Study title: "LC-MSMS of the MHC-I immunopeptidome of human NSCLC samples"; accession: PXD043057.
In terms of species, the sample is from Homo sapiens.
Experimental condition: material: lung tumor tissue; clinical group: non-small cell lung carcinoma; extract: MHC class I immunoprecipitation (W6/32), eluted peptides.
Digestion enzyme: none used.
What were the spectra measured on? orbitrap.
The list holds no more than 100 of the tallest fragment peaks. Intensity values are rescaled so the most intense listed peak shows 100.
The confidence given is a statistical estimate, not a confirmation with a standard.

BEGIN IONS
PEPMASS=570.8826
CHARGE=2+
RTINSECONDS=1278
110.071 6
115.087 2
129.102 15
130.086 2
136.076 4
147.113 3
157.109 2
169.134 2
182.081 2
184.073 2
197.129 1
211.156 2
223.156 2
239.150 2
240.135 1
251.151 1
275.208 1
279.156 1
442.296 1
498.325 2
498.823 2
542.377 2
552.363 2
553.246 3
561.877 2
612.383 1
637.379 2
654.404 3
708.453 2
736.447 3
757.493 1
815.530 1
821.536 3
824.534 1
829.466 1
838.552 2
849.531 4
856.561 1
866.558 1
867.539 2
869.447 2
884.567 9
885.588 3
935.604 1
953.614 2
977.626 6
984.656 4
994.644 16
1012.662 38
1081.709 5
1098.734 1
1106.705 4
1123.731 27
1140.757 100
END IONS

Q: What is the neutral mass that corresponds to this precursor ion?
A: M = (m/z − 1.00728) × 2 = 1139.751 Da.

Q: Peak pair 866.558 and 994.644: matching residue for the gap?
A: Observed difference: 128.086. Matching residue: lysine (K). Residue mass: 128.095.

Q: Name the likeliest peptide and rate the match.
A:
- RVLERVLKK - firm

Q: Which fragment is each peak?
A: 129.102 (y(1)-H2O); 130.086 (y(1)-NH3); 147.113 (y(1)); 239.150 (b(2)-NH3); 275.208 (y(2)); 561.877 (parent-H2O²⁺); 637.379 (b(5)-NH3); 654.404 (b(5)); 736.447 (b(6)-NH3); 849.531 (b(7)-NH3); 866.558 (b(7)); 885.588 (y(7)); 977.626 (b(8)-NH3); 984.656 (y(8)); 994.644 (b(8)); 1140.757 (parent)

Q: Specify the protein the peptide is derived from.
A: Protein Niban 2 (NIBAN2, Q96TA1), residues 471 to 479.

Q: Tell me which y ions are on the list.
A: y1, y2, y7 and y8.